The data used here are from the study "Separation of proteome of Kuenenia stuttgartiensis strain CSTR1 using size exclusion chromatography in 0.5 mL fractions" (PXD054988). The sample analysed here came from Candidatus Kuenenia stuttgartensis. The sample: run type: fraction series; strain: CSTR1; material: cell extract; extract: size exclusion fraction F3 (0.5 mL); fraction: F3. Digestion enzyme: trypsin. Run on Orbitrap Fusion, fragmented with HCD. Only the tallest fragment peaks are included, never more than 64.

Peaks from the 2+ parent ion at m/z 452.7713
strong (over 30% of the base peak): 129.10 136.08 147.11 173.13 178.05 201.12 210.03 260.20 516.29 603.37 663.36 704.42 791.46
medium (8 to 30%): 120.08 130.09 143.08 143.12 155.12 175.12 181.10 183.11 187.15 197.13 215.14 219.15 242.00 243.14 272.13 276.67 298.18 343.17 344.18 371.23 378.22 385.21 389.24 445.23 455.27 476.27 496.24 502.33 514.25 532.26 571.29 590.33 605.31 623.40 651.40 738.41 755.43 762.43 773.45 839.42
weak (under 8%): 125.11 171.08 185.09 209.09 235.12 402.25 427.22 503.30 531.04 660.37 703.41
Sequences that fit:
* LSTTLEIK, probability 0.99
PTMs: none | Calculated monoisotopic mass: 903.5277 Da | Precursor error: +0.4 ppm | Matched intensity: 44% | Bond coverage: 7 of 7 | Species: Kuenenia stuttgartiensis
Labelled peaks:
* 791.46 = y7
* 704.42 = y6
* 260.20 = y2
* 173.13 = a2
* 129.10 = y1-H2O
* 201.12 = b2
* 147.11 = y1
* 603.37 = y5
* 502.33 = y4
* 445.23 = internal-TTLE
* 371.23 = y3-H2O
* 389.24 = y3
* 130.09 = y1-NH3
* 344.18 = internal-TLE
* 385.21 = b4-H2O
* 773.45 = y7-H2O
* 183.11 = b2-H2O